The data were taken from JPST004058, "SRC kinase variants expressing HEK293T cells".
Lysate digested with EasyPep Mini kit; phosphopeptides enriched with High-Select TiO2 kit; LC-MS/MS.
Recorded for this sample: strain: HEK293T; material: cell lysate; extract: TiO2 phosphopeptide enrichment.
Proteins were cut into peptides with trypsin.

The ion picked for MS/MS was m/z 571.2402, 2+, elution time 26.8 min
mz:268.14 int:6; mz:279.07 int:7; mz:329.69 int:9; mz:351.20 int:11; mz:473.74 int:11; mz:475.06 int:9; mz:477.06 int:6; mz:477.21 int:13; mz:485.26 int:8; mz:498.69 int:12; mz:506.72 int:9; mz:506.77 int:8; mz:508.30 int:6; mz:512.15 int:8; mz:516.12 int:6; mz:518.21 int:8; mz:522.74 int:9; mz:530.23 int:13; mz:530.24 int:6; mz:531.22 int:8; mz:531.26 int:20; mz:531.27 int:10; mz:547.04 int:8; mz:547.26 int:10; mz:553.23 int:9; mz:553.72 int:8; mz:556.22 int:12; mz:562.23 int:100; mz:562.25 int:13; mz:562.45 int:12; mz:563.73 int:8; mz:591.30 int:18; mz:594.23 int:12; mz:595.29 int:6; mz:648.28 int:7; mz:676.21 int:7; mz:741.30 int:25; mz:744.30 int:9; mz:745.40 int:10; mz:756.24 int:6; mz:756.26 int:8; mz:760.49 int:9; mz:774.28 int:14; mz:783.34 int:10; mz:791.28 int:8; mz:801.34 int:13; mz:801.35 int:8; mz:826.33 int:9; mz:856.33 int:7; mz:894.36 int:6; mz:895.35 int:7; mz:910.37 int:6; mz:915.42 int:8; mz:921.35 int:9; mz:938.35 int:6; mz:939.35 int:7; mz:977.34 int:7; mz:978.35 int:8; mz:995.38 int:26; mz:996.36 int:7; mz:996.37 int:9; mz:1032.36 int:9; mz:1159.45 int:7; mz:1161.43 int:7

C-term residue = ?
Lysine, K.

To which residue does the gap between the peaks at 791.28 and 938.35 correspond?
A difference of 147.07 is observed; it matches phenylalanine (F), residue mass 147.07.

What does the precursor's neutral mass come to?
With 1.00728 as the proton mass, (m/z − 1.00728) × 2 = 1140.466 Da.

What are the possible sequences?
ERDFY[Phospho]FGK, 99%

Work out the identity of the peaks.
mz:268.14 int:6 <unknown>; mz:279.07 int:7 <unknown>; mz:329.69 int:9 <unknown>; mz:351.20 int:11 <unknown>; mz:473.74 int:11 <unknown>; mz:475.06 int:9 <unknown>; mz:477.06 int:6 <unknown>; mz:477.21 int:13 <unknown>; mz:485.26 int:8 <unknown>; mz:498.69 int:12 <unknown>; mz:506.72 int:9 <y7^2>; mz:506.77 int:8 <unknown>; mz:508.30 int:6 <unknown>; mz:512.15 int:8 <unknown>; mz:516.12 int:6 <unknown>; mz:518.21 int:8 <unknown>; mz:522.74 int:9 <unknown>; mz:530.23 int:13 <unknown>; mz:530.24 int:6 <b4-H2O>; mz:531.22 int:8 <b4-NH3>; mz:531.26 int:20 <unknown>; mz:531.27 int:10 <unknown>; mz:547.04 int:8 <unknown>; mz:547.26 int:10 <unknown>; mz:553.23 int:9 <unknown>; mz:553.72 int:8 <unknown>; mz:556.22 int:12 <unknown>; mz:562.23 int:100 <precursor-H2O^2>; mz:562.25 int:13 <unknown>; mz:562.45 int:12 <unknown>; mz:563.73 int:8 <unknown>; mz:591.30 int:18 <unknown>; mz:594.23 int:12 <y4>; mz:595.29 int:6 <unknown>; mz:648.28 int:7 <unknown>; mz:676.21 int:7 <unknown>; mz:741.30 int:25 <y5>; mz:744.30 int:9 <unknown>; mz:745.40 int:10 <unknown>; mz:756.24 int:6 <unknown>; mz:756.26 int:8 <unknown>; mz:760.49 int:9 <unknown>; mz:774.28 int:14 <unknown>; mz:783.34 int:10 <unknown>; mz:791.28 int:8 <b5>; mz:801.34 int:13 <unknown>; mz:801.35 int:8 <unknown>; mz:826.33 int:9 <unknown>; mz:856.33 int:7 <y6>; mz:894.36 int:6 <unknown>; mz:895.35 int:7 <unknown>; mz:910.37 int:6 <unknown>; mz:915.42 int:8 <unknown>; mz:921.35 int:9 <unknown>; mz:938.35 int:6 <b6>; mz:939.35 int:7 <b6 13C>; mz:977.34 int:7 <unknown>; mz:978.35 int:8 <b7-NH3>; mz:995.38 int:26 <b7>; mz:996.36 int:7 <unknown>; mz:996.37 int:9 <unknown>; mz:1032.36 int:9 <unknown>; mz:1159.45 int:7 <unknown>; mz:1161.43 int:7 <unknown>